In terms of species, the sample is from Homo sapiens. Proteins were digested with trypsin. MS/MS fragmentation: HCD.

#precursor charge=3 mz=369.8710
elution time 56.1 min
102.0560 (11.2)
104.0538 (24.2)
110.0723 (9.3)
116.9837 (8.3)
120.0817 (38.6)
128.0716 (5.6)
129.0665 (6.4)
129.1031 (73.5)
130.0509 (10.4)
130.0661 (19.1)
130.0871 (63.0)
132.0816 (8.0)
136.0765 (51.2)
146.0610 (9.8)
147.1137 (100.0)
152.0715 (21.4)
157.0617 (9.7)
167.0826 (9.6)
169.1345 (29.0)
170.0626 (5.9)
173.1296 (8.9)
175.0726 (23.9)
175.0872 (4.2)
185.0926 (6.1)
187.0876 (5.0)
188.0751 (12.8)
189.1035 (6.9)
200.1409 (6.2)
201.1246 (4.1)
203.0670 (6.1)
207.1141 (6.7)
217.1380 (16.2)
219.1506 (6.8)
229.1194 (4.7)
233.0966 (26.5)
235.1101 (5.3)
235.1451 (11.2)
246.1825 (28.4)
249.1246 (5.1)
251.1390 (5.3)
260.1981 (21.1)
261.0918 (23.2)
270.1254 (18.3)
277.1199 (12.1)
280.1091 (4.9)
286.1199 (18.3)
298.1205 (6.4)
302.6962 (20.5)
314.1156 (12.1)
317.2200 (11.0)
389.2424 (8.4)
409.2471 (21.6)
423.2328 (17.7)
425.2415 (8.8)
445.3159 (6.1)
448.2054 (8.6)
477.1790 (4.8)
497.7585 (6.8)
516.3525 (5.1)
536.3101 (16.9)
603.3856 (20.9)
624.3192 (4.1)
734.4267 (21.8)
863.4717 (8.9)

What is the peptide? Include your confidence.
IMEMSAKGIK
Certainty: very strong, 99%
Close rivals: none

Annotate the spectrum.
Imm-E at 102.0560 | Imm-M at 104.0538 | y1-18 at 129.1031 | y1-17 at 130.0871 | y1 at 147.1137 | a2 at 217.1380 | y2 at 260.1981 | y3 at 317.2200 | y8-18^2+ at 423.2328 | y4 at 445.3159 | y9^2+ at 497.7585 | y5 at 516.3525 | y6 at 603.3856 | y7 at 734.4267 | y8 at 863.4717

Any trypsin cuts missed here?
1 in total, after K7.